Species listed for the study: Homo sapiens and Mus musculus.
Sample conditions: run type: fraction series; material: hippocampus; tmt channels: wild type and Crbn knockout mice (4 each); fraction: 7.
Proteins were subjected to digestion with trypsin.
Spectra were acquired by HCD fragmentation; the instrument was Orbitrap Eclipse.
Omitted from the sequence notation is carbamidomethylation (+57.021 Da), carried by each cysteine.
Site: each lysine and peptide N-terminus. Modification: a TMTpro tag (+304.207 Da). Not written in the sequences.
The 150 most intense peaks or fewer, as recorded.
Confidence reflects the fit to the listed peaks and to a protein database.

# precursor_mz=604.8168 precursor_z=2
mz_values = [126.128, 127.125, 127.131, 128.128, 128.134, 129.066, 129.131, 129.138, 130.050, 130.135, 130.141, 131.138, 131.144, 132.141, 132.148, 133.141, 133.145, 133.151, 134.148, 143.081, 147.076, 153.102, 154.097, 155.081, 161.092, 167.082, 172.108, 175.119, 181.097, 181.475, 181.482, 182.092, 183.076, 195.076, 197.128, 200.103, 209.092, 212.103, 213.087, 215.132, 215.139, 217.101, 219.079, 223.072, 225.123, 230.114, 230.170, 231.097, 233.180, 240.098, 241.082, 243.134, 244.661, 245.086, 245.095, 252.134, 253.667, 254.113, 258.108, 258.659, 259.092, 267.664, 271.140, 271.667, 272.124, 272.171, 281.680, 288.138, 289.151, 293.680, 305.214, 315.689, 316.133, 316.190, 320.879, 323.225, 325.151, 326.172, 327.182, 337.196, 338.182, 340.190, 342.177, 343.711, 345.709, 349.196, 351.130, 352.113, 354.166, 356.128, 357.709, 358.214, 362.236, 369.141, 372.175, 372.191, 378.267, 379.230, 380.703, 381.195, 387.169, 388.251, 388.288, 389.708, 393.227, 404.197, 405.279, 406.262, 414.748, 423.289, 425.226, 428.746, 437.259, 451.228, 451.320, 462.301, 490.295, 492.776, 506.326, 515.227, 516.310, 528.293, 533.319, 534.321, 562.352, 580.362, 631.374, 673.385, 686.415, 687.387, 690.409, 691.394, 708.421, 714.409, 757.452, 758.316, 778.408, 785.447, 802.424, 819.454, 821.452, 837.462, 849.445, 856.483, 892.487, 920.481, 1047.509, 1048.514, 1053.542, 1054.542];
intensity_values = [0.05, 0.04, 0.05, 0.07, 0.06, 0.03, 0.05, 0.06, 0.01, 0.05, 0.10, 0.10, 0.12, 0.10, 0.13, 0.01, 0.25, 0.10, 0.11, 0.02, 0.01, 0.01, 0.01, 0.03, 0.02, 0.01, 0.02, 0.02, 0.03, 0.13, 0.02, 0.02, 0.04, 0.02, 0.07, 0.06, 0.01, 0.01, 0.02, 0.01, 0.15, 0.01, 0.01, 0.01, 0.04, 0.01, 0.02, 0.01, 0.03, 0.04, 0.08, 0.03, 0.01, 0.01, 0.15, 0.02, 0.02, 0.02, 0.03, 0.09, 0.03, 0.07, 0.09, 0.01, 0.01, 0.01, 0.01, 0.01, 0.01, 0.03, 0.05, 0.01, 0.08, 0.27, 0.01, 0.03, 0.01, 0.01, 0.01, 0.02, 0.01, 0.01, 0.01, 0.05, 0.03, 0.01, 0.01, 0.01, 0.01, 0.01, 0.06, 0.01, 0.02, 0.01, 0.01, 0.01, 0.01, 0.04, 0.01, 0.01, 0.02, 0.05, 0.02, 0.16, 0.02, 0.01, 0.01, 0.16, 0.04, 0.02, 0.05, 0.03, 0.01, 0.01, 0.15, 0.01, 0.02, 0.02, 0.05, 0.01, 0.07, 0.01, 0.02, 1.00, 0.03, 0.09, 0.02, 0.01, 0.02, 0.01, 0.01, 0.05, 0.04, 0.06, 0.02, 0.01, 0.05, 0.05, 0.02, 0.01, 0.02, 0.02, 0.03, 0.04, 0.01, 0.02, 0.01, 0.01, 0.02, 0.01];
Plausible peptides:
  TQPM(+15.99)AAQAA	99%
Modified residues: oxidation on M4
Chemical formula: C44[13C]7H86N12[15N]2O17S
Precursor error: -0.1 ppm
Backbone bonds with an ion: 7 of 8
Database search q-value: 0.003
Peptide ends: one end was not made by the enzyme
Fragment matches:
161.09 y2
289.15 y3
406.26 b1
534.32 b2
631.37 b3
778.41 b4
849.45 b5
920.48 b6
143.08 y2-H2O
271.14 y3-H2O
272.12 y3-NH3
342.18 y4-H2O
516.31 b2-H2O
714.41 b4-CH4SO
785.45 b5-CH4SO
856.48 b6-CH4SO
378.27 a1
506.33 a2
821.45 a5
892.49 a6
316.13 int. PM(+15.99)A
387.17 int. PM(+15.99)AA
515.23 int. PM(+15.99)AAQ
305.21 cleaved tag
126.13 tag reporter
127.13 tag reporter
127.13 tag reporter
128.13 tag reporter
128.13 tag reporter
129.13 tag reporter
129.14 tag reporter
130.14 tag reporter
130.14 tag reporter
131.14 tag reporter
131.14 tag reporter
132.14 tag reporter
132.15 tag reporter
133.14 tag reporter
133.15 tag reporter
133.15 tag reporter
134.15 tag reporter